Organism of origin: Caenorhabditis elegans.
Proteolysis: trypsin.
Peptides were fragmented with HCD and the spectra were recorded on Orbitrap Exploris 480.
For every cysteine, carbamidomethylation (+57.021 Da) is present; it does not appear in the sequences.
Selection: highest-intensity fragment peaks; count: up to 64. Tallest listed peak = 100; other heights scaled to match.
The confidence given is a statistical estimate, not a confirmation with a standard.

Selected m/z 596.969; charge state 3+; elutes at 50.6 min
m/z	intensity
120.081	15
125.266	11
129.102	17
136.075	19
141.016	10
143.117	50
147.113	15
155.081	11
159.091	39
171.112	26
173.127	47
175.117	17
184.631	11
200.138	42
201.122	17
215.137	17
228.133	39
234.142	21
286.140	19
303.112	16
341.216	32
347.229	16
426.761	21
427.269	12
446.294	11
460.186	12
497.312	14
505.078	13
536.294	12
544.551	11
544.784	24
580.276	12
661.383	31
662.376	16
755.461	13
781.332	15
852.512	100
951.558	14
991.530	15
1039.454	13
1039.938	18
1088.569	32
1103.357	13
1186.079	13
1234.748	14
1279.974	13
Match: AVDLCAAPGSWSQVLSK
Est. probability: 99%
Modifications: only the fixed ones
Matched intensity: 40%
Backbone bonds with an ion: 9 of 16
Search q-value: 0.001
Species: Caenorhabditis elegans
Identified fragments:
- 147.11: y1 +K
- 234.14: y2 +S
- 347.23: y3 +L
- 446.29: y4 +V
- 661.38: y6 +SQ
- 991.53: y9 +GSW
- 1088.57: y10 +P
- 544.78: y10²⁺
- 171.11: b2 +AV
- 286.14: b3 +D
- 129.10: y1-H2O
- 215.14: y4-NH3²⁺
- 143.12: a2
- 303.11: internal CAA
- 341.22: internal QVL
- 460.19: internal DLCA
- 159.09: Imm-W